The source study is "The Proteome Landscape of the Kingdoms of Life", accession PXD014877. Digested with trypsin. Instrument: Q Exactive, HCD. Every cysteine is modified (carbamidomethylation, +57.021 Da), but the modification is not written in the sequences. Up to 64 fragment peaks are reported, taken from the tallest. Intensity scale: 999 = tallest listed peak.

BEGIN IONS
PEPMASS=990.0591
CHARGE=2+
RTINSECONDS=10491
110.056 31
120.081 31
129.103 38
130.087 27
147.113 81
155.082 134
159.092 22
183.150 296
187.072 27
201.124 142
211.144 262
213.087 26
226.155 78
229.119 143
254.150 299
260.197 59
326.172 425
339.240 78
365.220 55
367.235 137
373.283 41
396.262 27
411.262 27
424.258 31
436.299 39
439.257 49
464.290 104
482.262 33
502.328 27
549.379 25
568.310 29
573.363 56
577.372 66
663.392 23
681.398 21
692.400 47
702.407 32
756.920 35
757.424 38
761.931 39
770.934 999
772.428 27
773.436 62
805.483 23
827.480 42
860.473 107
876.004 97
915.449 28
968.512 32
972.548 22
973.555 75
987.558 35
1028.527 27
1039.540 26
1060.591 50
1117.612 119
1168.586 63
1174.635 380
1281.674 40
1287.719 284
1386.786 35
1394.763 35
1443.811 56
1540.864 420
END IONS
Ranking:
* DIPLPGVLGGSLSAEAELLK (0.99)
PTMs: none
Monoisotopic mass: 1978.0987 Da
Intensity explained: 86%
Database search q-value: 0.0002
Species: Gallus gallus
Order not shown by the fragments: D1-I2
Peak identities:
129.103 y1-18
130.087 y1-17
147.113 y1
155.082 internal PG
183.150 internal IP-28
201.124 a2
211.144 internal IP
229.119 b2
254.150 internal PGV
260.197 y2
326.172 b3
365.220 internal PLPG
367.235 internal LPGV
373.283 y3
411.262 a4
424.258 internal PGVLG
439.257 b4
464.290 internal PLPGV
502.328 y4
573.363 y5
577.372 internal PLPGVL
692.400 b7
702.407 y6
761.931 y16-18^2
770.934 y16^2
773.436 y7
805.483 b8
827.480 y17^2
860.473 y8
876.004 y18^2
973.555 y9
1060.591 y10
1117.612 y11
1174.635 y12
1287.719 y13
1386.786 y14
1443.811 y15
1540.864 y16